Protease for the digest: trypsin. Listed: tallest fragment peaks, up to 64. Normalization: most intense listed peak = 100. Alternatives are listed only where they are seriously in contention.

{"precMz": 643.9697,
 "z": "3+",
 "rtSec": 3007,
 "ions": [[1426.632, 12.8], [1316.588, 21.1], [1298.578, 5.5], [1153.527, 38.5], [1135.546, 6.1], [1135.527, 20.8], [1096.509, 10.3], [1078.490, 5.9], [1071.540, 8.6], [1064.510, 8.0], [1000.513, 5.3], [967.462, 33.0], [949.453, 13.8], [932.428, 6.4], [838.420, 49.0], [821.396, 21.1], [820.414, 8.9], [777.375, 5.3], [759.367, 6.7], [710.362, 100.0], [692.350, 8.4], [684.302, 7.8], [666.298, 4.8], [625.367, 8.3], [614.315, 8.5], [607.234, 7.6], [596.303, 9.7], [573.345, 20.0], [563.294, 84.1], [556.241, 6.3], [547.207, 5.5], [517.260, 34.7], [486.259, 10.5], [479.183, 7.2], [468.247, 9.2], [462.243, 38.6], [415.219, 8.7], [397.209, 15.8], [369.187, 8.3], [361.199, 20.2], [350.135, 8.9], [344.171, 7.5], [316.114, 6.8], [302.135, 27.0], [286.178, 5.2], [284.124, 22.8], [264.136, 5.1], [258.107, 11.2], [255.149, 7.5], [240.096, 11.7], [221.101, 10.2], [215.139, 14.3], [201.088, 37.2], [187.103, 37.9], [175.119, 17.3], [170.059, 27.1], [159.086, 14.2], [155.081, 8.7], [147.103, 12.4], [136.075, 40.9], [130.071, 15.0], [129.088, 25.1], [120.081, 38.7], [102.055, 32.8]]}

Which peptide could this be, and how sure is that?
AETLAQYGEEQFTTWR, very strong, 99%

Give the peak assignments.
175.119: y1
361.199: y2
462.243: y3
563.294: y4
710.362: y5
838.420: y6
967.462: y7
1096.509: y8
1153.527: y9
1316.588: y10
201.088: b2
302.135: b3
415.219: b4
486.259: b5
614.315: b6
777.375: b7
344.171: y2-NH3
692.350: y5-H2O
820.414: y6-H2O
821.396: y6-NH3
949.453: y7-H2O
1078.490: y8-H2O
1135.527: y9-H2O
1298.578: y10-H2O
1426.632: y11-H2O
284.124: b3-H2O
397.209: b4-H2O
468.247: b5-H2O
596.303: b6-H2O
759.367: b7-H2O
215.139: int(TL)
240.096: int(EQ-H2O)
258.107: int(EQ)
286.178: int(TLA)
316.114: int(GEE)
350.135: int(YGE)
102.055: immonium E
120.081: immonium F
136.075: immonium Y

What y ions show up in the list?
y1, y2, y3, y4, y5, y6, y7, y8, y9 and y10.

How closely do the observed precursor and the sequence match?
Compared with the calculated m/z (643.9708), the error amounts to -1.6 ppm.